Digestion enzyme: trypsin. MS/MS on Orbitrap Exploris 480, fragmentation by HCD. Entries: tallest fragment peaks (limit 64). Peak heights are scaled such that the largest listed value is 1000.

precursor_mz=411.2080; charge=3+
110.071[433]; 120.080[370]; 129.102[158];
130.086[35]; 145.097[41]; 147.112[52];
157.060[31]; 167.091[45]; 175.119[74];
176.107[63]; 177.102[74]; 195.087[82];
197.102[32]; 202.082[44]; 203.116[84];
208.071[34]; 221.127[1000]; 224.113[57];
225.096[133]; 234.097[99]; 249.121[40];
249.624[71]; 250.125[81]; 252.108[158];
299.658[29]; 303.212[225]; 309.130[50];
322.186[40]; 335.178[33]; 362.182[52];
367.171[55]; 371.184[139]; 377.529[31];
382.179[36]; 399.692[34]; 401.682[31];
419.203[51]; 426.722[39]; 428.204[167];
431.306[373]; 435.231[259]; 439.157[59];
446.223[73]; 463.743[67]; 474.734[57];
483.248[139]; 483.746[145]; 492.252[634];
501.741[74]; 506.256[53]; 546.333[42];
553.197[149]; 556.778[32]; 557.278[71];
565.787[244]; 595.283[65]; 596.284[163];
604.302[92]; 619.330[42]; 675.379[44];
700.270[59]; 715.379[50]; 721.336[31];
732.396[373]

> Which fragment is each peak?
y1 +K (147.112), y2 +R (303.212), y3 +K (431.306), y4 +D (546.333), y5 +E (675.379), y6 +G (732.396), y7++ +H (435.231), y8++ +G (463.743), y9++ +G (492.252), y10++ +F (565.787), y10+++ (377.529), b2 +TF (249.121), y1-H2O (129.102), y1-NH3 (130.086), y7-NH3++ (426.722), y9-H2O++ (483.248), y10-H2O++ (556.778), y10-NH3++ (557.278), a2 (221.127), int(GH-CO) (167.091), int(GH) (195.087), int(GGH) (252.108), int(GGHG) (309.130), int(HGED) (439.157), immonium H (110.071), immonium F (120.080), y9-H2O++ 13C (483.746)

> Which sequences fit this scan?
TFGGHGEDKRK [99%]